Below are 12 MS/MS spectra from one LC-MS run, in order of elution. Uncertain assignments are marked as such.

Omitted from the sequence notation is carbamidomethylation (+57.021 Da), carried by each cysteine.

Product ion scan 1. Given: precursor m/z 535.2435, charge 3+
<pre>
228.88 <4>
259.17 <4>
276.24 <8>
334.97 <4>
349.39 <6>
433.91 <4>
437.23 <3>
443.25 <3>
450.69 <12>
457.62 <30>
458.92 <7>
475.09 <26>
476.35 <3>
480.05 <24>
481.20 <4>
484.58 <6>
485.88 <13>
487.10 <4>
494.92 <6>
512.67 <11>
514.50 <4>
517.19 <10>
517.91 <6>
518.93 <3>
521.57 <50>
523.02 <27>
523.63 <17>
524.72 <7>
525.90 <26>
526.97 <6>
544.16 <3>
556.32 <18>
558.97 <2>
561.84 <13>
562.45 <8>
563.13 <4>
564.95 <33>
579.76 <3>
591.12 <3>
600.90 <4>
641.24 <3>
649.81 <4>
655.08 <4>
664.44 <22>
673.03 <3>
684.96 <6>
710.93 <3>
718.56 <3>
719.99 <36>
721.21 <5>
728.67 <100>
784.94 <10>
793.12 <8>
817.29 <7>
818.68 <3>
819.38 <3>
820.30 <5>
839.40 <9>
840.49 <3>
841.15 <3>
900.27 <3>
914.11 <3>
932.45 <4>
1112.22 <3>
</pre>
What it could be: {"QAADAAEKQESPTEE": "probable, 90%"}
Ions assigned:
- 457.62: b9^2
- 475.09: y4
- 512.67: b10-H2O^2
- 521.57: b10^2
- 544.16: y5-H2O
- 556.32: b11-H2O^2
- 564.95: b11^2
- 664.44: b13^2
- 719.99: b14-H2O^2
- 728.67: b14^2
- 819.38: y7

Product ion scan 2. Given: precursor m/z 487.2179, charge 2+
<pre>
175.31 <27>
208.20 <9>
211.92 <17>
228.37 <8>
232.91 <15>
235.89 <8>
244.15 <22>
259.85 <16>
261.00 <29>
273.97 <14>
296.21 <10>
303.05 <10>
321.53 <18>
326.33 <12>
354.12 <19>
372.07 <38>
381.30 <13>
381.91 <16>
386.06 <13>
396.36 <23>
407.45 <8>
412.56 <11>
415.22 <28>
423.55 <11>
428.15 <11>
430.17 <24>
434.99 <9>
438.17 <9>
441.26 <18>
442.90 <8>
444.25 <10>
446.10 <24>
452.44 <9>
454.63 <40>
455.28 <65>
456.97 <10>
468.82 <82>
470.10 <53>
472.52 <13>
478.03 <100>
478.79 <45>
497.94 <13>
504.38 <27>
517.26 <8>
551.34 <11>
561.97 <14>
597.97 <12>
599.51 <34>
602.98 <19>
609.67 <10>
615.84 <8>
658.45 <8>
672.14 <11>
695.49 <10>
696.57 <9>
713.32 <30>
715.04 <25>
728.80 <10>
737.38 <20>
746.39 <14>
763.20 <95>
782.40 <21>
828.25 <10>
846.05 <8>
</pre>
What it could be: unassigned

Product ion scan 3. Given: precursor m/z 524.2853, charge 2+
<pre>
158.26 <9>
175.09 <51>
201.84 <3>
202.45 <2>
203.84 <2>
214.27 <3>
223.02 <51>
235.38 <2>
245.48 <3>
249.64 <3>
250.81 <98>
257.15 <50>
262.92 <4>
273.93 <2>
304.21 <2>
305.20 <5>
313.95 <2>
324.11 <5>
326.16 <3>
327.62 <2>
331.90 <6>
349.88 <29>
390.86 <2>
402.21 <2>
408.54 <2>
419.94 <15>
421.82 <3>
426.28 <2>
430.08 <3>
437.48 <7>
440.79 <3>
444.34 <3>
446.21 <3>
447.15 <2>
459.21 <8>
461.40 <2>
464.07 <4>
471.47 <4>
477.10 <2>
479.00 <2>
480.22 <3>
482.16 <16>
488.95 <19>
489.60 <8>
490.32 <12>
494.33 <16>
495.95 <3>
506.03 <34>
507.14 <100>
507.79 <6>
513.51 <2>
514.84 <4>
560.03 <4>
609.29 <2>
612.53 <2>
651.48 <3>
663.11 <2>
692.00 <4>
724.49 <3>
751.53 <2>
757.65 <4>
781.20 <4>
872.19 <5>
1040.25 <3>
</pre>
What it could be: not identified

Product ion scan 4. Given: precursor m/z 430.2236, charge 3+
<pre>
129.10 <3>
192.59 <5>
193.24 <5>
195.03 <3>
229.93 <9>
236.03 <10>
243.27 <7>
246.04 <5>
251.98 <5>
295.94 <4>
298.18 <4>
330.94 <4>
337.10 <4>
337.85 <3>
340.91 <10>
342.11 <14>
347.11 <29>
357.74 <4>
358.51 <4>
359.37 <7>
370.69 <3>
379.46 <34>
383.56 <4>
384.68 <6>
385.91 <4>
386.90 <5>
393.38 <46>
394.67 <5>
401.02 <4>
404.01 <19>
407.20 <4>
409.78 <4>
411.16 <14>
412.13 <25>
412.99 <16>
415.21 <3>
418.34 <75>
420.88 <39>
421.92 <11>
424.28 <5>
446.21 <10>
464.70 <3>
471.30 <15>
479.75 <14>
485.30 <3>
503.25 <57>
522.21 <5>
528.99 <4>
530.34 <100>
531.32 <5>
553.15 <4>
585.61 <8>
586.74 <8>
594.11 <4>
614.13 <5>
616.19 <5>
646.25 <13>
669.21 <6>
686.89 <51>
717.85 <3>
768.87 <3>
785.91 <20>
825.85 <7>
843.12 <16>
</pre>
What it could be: {"TNDIENVGVTAR": "secure, 99%"}
Ions assigned:
- 246.04: y2
- 330.94: b3
- 347.11: y3
- 393.38: b7^2
- 446.21: y4
- 479.75: y9^2
- 503.25: y5
- 594.11: y11^2
- 843.12: b8

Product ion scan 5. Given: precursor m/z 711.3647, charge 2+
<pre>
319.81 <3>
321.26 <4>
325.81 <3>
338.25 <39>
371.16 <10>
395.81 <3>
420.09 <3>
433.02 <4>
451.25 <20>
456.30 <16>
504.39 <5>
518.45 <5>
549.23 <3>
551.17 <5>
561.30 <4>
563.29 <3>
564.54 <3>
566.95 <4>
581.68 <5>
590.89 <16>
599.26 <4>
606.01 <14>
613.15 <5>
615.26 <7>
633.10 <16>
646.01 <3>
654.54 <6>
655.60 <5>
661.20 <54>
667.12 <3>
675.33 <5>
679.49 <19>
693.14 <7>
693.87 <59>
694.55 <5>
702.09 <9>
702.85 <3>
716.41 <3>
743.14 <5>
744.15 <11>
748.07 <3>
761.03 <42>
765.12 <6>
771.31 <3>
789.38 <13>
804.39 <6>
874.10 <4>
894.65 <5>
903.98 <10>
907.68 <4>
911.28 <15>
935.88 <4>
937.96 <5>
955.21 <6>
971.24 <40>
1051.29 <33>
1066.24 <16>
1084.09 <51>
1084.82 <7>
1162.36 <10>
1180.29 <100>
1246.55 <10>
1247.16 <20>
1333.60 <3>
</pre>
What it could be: {"IQEM(ox)DQPIIYR": "secure, 99%"}
Ions assigned:
- 338.25: y2
- 371.16: b3
- 433.02: y3-H2O
- 451.25: y3
- 590.89: y9^2
- 633.10: b5
- 661.20: y5
- 702.09: parent-H2O^2
- 743.14: b6-H2O
- 744.15: b6-NH3
- 761.03: b6
- 771.31: y6-H2O
- 789.38: y6
- 971.24: b8
- 1051.29: y8
- 1066.24: b9-H2O
- 1084.09: b9
- 1162.36: y9-H2O
- 1180.29: y9

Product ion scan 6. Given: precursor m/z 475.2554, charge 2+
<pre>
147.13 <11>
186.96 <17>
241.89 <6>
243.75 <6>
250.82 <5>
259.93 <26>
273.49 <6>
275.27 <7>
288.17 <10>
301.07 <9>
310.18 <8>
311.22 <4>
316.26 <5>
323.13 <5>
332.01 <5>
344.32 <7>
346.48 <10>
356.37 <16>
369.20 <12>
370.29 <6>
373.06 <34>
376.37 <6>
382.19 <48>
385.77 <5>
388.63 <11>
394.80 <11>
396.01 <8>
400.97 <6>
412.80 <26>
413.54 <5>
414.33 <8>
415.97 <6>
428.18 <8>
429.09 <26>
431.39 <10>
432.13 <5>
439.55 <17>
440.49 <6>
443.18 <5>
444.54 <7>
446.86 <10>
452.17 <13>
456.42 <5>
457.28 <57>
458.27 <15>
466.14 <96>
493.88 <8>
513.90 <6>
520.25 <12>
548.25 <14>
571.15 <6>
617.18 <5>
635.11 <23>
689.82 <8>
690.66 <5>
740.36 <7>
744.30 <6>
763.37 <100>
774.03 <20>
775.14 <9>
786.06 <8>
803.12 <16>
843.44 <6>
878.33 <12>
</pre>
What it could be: {"ADQDFIIK": "secure, 99%"}
Ions assigned:
- 147.13: y1
- 186.96: b2
- 259.93: y2
- 373.06: y3
- 382.19: y6^2
- 439.55: y7^2
- 466.14: parent-H2O^2
- 520.25: y4
- 617.18: y5-H2O
- 635.11: y5
- 763.37: y6
- 803.12: b7
- 878.33: y7

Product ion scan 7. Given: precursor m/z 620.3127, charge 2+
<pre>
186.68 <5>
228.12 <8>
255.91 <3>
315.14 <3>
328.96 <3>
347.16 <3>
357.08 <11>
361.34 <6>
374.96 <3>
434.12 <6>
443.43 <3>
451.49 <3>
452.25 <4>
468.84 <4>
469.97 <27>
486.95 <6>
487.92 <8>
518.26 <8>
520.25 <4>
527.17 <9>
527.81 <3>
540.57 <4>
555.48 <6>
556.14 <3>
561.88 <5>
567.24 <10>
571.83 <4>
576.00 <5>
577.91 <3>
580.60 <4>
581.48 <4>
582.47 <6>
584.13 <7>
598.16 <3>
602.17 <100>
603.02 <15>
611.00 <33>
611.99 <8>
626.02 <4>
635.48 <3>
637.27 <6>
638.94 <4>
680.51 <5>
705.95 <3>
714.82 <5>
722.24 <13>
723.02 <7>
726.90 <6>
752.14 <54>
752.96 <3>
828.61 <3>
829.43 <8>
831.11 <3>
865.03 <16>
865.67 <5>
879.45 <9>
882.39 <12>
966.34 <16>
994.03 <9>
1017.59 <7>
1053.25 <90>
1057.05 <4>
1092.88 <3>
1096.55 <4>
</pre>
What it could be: {"SVSTIDFEDVK": "secure, 99%"}
Ions assigned:
- 255.91: b3-H2O
- 357.08: b4-H2O
- 374.96: b4
- 469.97: b5-H2O
- 487.92: b5
- 527.17: y9^2
- 611.00: parent-H2O^2
- 722.24: a7
- 752.14: y6
- 752.96: y6 isotope
- 865.03: y7
- 879.45: b8
- 966.34: y8
- 994.03: b9
- 1053.25: y9

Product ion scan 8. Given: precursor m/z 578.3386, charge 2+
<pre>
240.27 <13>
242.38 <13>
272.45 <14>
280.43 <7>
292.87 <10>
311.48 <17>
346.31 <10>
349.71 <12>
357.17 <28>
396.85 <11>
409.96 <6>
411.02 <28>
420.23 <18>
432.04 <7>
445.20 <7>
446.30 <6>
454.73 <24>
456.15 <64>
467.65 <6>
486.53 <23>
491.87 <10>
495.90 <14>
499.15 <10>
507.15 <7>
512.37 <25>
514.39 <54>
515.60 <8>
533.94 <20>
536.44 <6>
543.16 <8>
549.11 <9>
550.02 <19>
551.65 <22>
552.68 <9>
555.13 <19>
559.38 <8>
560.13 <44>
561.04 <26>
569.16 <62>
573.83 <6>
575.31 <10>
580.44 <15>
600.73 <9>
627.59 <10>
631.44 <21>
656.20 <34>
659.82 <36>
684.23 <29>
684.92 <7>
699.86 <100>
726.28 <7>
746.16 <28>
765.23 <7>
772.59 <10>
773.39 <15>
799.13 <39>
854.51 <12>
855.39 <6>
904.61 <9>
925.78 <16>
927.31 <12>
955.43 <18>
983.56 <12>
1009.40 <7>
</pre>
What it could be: no reliable match

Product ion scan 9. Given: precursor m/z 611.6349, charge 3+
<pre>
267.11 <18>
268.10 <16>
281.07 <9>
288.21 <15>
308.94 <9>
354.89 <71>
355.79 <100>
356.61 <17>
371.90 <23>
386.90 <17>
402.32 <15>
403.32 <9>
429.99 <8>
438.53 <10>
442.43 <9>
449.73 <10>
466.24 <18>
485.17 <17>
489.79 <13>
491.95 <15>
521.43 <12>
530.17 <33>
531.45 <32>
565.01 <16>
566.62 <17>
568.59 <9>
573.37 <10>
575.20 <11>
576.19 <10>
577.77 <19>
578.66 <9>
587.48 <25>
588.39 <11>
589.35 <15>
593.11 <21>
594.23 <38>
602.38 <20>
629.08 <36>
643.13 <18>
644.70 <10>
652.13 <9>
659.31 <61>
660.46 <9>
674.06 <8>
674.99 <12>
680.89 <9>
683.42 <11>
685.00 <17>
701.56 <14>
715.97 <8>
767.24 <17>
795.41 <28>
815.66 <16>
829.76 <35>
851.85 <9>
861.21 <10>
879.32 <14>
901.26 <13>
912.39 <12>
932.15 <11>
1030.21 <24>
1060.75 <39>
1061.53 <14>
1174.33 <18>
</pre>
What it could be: {"DQGQTVTMAEIEQNIR": "secure, 99%"}
Ions assigned:
- 288.21: y2
- 402.32: y3
- 530.17: y4 or b5
- 531.45: b10^2
- 629.08: b6
- 652.13: y11^2 or b12^2
- 659.31: y5
- 660.46: y5 isotope
- 767.24: y13^2
- 795.41: y14^2
- 829.76: b15^2
- 861.21: b8
- 901.26: y7
- 932.15: b9
- 1174.33: b11

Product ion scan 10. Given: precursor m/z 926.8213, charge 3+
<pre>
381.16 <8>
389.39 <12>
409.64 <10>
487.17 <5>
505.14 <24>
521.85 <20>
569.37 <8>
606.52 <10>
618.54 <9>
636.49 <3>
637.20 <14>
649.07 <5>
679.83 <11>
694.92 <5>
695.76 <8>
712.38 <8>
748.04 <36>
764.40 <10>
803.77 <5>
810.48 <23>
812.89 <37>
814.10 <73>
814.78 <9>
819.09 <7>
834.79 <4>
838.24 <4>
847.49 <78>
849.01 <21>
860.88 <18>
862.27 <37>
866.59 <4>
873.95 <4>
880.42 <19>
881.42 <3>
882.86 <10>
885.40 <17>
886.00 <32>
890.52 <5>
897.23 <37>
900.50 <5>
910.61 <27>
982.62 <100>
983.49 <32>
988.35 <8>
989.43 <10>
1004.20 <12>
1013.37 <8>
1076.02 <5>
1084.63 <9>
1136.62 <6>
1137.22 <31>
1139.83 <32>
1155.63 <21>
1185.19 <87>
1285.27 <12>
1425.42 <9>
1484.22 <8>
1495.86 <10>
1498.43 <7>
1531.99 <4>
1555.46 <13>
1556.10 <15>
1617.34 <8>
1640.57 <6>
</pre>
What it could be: {"AAPAVPAAGFNPAAM(ox)AAQAAQAPVLQETK": "probable, 90%"}
Ions assigned:
- 487.17: y4-H2O
- 505.14: y4
- 649.07: b8
- 748.04: b17^2
- 812.89: b18^2
- 847.49: b19^2
- 849.01: y17-H2O^2
- 885.40: y8
- 982.62: b22^2
- 1013.37: y9
- 1084.63: y10
- 1136.62: y23^2
- 1155.63: y11
- 1185.19: y24^2
- 1495.86: b17

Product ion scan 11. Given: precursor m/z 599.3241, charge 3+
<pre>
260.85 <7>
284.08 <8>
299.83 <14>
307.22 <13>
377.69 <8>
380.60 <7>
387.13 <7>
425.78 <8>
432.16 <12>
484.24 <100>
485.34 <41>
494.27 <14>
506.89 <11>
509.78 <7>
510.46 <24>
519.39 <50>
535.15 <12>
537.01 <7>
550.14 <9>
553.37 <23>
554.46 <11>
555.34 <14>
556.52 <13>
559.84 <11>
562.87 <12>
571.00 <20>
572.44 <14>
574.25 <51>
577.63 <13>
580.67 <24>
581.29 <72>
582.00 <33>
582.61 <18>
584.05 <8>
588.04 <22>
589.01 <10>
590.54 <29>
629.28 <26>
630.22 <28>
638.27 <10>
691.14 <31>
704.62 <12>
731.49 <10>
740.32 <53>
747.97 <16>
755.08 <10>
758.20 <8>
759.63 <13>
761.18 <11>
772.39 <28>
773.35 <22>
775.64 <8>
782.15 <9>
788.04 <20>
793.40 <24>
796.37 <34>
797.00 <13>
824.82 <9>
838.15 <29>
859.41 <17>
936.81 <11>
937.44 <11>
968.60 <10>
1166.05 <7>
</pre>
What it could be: {"LFLM(ox)GIM(ox)VTQNQALGK": "probable, 90%"}
Ions assigned:
- 519.39: b9^2
- 550.14: a5
- 553.37: y10^2
- 584.05: b10^2
- 630.22: y6
- 638.27: y12^2
- 691.14: b6
- 704.62: b12^2
- 740.32: b13^2 or y7-H2O
- 758.20: y7
- 797.00: b14^2
- 838.15: b7
- 859.41: y8
- 937.44: b8

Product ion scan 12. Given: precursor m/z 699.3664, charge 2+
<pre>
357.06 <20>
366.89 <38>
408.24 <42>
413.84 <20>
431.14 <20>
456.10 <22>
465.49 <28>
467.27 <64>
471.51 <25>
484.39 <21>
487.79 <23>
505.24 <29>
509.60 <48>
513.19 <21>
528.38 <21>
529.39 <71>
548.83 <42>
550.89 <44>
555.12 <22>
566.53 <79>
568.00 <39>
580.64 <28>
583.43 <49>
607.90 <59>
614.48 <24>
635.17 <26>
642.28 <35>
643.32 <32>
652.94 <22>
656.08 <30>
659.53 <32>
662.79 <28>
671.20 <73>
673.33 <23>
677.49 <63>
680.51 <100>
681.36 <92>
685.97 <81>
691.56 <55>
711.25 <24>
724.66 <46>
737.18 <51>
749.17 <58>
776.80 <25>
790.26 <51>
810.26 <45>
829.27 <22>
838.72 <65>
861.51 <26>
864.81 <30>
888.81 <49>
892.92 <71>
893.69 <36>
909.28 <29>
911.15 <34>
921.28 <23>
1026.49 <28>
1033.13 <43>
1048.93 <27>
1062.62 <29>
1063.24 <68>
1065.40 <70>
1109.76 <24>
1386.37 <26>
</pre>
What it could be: {"(pyro)-QALALGAEGVGLCR": "probable, 90%"}
Ions assigned:
- 366.89: b4
- 431.14: y8^2 or y3-NH3
- 505.24: y4
- 737.18: b8
- 790.26: y7
- 1063.24: b12

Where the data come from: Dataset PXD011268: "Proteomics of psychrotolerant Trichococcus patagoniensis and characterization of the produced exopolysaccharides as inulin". The biological source of the sample is Trichococcus patagoniensis. Cells lysed by French press; 40 µg protein run briefly on SDS gel, Coomassie stained, reduced and carbamidomethylated, cut into 4 slices, in-gel trypsin digestion; nanoLC–LTQ-Orbitrap XL MS/MS. Recorded for this sample: strain: DSM 18806T; material: cells; treatment: growth at 0 °C; extract: French press lysate, in-gel tryptic digest; fraction: gel slice a. The protein sample was treated with trypsin for digestion. The method of fragmentation was CID. Fragment masses are of low resolution, good to about 0.5 m/z.